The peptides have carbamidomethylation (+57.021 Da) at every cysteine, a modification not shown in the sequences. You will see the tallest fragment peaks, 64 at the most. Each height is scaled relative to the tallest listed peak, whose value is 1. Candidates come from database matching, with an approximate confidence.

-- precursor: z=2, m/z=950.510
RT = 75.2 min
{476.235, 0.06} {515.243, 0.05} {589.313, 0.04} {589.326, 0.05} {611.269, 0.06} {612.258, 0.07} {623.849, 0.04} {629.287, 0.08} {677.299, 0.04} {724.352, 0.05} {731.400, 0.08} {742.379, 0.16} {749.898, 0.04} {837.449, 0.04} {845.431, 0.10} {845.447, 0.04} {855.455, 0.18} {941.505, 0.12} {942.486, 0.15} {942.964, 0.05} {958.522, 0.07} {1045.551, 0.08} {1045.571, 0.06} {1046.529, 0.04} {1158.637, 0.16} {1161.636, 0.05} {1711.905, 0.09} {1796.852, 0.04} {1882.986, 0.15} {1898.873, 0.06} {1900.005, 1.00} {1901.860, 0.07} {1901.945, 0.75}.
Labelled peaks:
476.235	y4
515.243	b5
589.313	y5
611.269	b6-H2O
612.258	b6-NH3
629.287	b6
724.352	b7-H2O
731.400	y7
742.379	b7
837.449	b8-H2O
845.431	y8
855.455	b8
941.505	precursor-H2O(2+)
942.486	b9
958.522	y9
1045.551	y10
1158.637	y11
1711.905	y16-H2O
1900.005	precursor
Proposed peptide: VADQTNLLSLNAAIEAEK
Confidence: 0.99
Chemical formula: C81H138N22O30 | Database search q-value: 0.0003 | Neutral mass: 1899.005 Da | Residues whose order the peaks leave open: V1-T5, E15-K18

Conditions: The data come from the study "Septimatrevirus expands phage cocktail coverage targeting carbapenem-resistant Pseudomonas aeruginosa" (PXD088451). Protein cleavage by trypsin. Run on timsTOF HT.